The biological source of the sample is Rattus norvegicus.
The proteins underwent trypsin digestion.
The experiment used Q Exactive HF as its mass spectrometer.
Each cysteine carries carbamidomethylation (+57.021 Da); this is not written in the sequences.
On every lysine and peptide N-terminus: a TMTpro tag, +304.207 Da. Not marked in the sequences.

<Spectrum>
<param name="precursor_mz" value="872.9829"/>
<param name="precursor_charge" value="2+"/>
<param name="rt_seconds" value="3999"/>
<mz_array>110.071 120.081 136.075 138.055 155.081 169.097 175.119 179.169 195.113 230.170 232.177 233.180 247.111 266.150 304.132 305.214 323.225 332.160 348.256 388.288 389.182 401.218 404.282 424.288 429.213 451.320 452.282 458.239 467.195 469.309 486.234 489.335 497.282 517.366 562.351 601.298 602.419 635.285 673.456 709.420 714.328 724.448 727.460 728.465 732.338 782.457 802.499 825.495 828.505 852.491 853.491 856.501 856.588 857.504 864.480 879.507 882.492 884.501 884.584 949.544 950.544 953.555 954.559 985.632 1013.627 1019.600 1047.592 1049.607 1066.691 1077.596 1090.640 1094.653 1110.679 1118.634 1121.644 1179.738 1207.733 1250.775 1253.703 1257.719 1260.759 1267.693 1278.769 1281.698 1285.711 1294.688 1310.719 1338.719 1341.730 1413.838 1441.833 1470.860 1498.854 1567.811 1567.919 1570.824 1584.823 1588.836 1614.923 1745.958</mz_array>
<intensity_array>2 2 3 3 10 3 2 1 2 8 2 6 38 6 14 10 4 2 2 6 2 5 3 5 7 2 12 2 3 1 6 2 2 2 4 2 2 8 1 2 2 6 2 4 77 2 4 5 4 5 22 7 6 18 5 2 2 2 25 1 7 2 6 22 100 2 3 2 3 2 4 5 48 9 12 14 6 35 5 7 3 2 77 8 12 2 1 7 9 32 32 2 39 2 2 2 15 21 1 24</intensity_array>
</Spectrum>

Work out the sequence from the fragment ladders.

The precursor at m/z 872.9829 with charge 2+ has a neutral mass of 1743.951 Da.

Reading from the C-terminal end, the y series starts at water plus a proton (19.018):
y2 247.111: +228.093 = possibly D + L/I, or E + V, or M + P, or N + N
y3 304.132: +57.021 = G
y4 467.195: +163.063 = Y
y6 635.285: +168.090 = possibly A + P
y7 732.338: +97.053 = P
Remainder from the last y ion to MH+: 1012.62 = a gap, not read here

Starting from a proton (1.007), the b series reads from the N-terminus:
b1 452.282: +451.275 = F with the terminal +304.21
b2 884.584: +432.302 = K(+304.21)
b3 1013.627: +129.043 = E
b4 1110.679: +97.052 = P
b5 1207.733: +97.054 = P
b6 1278.769: +71.036 = A
b7 1441.833: +163.064 = Y
b8 1498.854: +57.021 = G
End of the b ladder to MH+ - H2O: 228.09 = possibly D + L/I, or E + V, or M + P, or N + N

These steps get as far as FKEPPAYG[228.093 Da], leaving the gaps open.

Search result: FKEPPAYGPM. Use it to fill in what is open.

228.093 = PM (calculated 228.093)
Its calculated mass is 1743.952 Da, and the precursor gives 1743.951.

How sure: 99%
Annotation: 247.111 (y2); 304.132 (y3); 467.195 (y4); 635.285 (y6); 732.338 (y7); 452.282 (b1); 884.584 (b2); 1013.627 (b3); 1110.679 (b4); 1207.733 (b5); 1278.769 (b6); 1441.833 (b7); 1498.854 (b8); 1260.759 (b6-H2O); 424.288 (a1); 856.588 (a2); 985.632 (a3); 1179.738 (a5); 1250.775 (a6); 1413.838 (a7); 1470.860 (a8); 155.081 (internal GP); 169.097 (internal PA); 195.113 (internal PP); 266.150 (internal PPA); 332.160 (internal PAY); 389.182 (internal PAYG); 429.213 (internal PPAY); 486.234 (internal PPAYG); 562.351 (internal KE); 120.081 (imm(F)); 136.075 (imm(Y)); 305.214 (cleaved tag)